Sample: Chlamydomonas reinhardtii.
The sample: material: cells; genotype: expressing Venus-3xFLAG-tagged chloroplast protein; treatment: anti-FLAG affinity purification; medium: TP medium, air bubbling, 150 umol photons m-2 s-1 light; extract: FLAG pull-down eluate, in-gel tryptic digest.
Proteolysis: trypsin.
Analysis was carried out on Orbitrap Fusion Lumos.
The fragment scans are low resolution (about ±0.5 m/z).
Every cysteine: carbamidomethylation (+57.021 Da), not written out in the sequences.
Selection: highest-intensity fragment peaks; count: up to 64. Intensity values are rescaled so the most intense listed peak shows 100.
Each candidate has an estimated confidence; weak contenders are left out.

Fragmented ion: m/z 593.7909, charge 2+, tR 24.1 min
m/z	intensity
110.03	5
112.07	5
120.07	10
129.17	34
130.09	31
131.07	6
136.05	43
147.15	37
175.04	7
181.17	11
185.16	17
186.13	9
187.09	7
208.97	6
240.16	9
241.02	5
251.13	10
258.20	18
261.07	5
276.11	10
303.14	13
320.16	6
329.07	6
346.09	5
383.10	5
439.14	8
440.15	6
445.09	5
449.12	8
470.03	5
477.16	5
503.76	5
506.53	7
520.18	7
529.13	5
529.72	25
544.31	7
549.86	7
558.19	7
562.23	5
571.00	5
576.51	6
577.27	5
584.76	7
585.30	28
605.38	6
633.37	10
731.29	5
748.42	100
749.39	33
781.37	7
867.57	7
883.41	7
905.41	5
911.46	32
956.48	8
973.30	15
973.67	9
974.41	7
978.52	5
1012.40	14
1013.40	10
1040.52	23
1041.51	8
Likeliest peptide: YRELADYEK (high)
Mods: none | Calculated monoisotopic mass: 1185.5666 Da | Backbone bonds with an ion: 7 of 8 | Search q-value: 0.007 | From protein: Chromatin-remodelling complex ATPase ISWI2 (CHLRE_12g508150v5, Q4JLR9) | Organism: Chlamydomonas reinhardtii | Measured neutral mass: 1185.567 Da
Fragment annotation:
748.42 → b6
147.15 → y1
129.17 → y1-H2O
749.39 → b6 M+1
911.46 → b7
1040.52 → b8
258.20 → y2-H2O
303.14 → b2-NH3
633.37 → b5
276.11 → y2
449.12 → b3
1041.51 → b8 M+1
439.14 → y3
544.31 → b4-H2O
867.57 → y7
320.16 → b2
605.38 → a5
562.23 → b4
731.29 → b6-NH3